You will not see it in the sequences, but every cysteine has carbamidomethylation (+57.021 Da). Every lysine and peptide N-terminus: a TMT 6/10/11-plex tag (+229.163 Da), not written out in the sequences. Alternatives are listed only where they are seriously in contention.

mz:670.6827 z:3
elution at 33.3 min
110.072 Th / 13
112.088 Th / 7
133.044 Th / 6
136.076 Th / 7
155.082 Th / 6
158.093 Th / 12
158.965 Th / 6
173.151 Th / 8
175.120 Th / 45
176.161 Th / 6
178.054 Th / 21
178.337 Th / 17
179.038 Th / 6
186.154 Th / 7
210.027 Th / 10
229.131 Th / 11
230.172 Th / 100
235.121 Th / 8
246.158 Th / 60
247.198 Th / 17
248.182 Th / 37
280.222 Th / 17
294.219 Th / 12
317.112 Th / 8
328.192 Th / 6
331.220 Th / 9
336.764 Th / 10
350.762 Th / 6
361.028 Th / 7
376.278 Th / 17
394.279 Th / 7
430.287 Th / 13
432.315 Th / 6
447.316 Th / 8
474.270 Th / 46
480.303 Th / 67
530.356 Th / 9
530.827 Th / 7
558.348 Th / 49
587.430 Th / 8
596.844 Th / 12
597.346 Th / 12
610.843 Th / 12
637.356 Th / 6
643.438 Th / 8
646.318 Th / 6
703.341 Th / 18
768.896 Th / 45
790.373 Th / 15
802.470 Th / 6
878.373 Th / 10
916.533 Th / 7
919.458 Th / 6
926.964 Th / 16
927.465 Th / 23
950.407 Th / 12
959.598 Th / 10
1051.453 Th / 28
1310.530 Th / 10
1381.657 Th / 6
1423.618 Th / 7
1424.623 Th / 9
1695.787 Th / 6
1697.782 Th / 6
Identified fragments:
mz,ion
175.120,y1
246.158,y2
474.270,y4
646.318,y6
703.341,y7
790.373,y8
950.407,y9
1051.453,y10
1310.530,y13
1423.618,y14
587.430,b1
294.219,b1++
350.762,b2++
394.279,b3++
959.598,b5
480.303,b5++
530.827,b6++
610.843,b7++
768.896,b11++
158.093,y1-NH3
229.131,y2-NH3
317.112,int(SGGD)
112.088,immonium R-NH3
133.044,immonium C(cam)
230.172,cleaved tag
1424.623,y14 isotope
Peptide: KISGDTCSGGDVEAR, near certain, 99%
PTMs: only the fixed ones | Chemical formula: C76[13C]8H142N22[15N]2O30S | Calculated monoisotopic mass: 2009.0253 Da | Precursor mass error: +0.5 ppm | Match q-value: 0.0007 | Order not shown by the fragments: G4-D5, G10-D11, V12-E13

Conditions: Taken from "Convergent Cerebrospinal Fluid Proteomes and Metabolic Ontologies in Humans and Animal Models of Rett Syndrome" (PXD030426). The study's record names Homo sapiens and Rattus norvegicus. The proteins were cleaved with trypsin. Setup: Orbitrap Fusion Lumos, HCD.